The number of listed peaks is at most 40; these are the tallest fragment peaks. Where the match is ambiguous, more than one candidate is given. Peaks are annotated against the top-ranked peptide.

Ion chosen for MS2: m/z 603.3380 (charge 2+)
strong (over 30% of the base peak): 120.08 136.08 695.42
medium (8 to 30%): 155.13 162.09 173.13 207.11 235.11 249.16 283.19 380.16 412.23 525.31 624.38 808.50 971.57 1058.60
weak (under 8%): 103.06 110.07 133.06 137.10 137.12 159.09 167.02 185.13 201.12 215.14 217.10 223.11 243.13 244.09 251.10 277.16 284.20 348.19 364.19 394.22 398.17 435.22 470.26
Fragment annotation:
- 120.08: imm F
- 136.08: imm Y
- 137.12: y1-18
- 155.13: y1
- 185.13: int(LA)
- 207.11: a2
- 215.14: int(IE-28)
- 217.10: b2-18
- 223.11: int(SY-28)
- 235.11: b2
- 243.13: int(IE)
- 249.16: int(YL-28)
- 251.10: int(SY)
- 277.16: int(YL)
- 283.19: y3
- 284.20: int(LAV)
- 348.19: int(YLA)
- 364.19: int(SYL)
- 380.16: b3-18
- 394.22: y4-18
- 398.17: b3
- 412.23: y4
- 435.22: int(SYLA)
- 525.31: y5
- 624.38: y6
- 695.42: y7
- 808.50: y8
- 971.57: y9
- 1058.60: y10
Candidate sequences:
1) FSYLAVIEGAK(+8) (99%)
Modifications: a heavy SILAC label on K11; Theoretical neutral mass: 1204.6583 Da; Matched intensity: 89%; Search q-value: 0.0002; Organism: Homo sapiens; Precursor neutral mass: 1204.661 Da

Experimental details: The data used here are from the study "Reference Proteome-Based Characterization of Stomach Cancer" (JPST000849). The sample was prepared from Homo sapiens. Sample details: strain: SNU-16; material: cells; health: stomach cancer; fraction: fraction 6. Proteins were proteolysed with trypsin. Instrument = Q Exactive; fragmentation = HCD.